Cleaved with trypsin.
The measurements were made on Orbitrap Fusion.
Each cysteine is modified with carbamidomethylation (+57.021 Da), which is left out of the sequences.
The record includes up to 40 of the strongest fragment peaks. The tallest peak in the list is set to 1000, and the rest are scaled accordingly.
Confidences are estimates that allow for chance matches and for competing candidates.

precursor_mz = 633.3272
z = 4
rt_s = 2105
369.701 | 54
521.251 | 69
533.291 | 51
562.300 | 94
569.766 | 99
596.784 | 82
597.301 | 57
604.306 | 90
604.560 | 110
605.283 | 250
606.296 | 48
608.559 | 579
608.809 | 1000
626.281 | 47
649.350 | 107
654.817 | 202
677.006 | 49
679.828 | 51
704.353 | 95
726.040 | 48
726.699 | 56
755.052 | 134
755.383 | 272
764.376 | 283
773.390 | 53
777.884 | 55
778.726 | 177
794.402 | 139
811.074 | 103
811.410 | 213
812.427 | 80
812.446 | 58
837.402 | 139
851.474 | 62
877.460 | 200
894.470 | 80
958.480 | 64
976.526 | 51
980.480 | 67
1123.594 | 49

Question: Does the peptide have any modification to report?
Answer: No, there is none to report.

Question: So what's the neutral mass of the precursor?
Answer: By the relation M = (m/z − 1.00728) × 4, M is 2529.280 Da.

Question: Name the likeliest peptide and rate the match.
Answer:
1. VPASFLQEHNNAVFVLDKEASSK | 99%

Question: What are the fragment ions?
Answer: 521.251 is y5; 649.350 is y6; 764.376 is y7; 877.460 is y8; 976.526 is y9; 1123.594 is y10; 562.300 is y10++; 958.480 is y17++; 677.006 is y18+++; 726.040 is y19+++; 755.052 is y20+++; 778.726 is y21+++; 811.074 is y22+++; 608.559 is y22++++; 654.817 is b12++; 704.353 is b13++; 777.884 is b14++; 608.809 is y22++++ M+1; 755.383 is y20+++ M+1; 811.410 is y22+++ M+1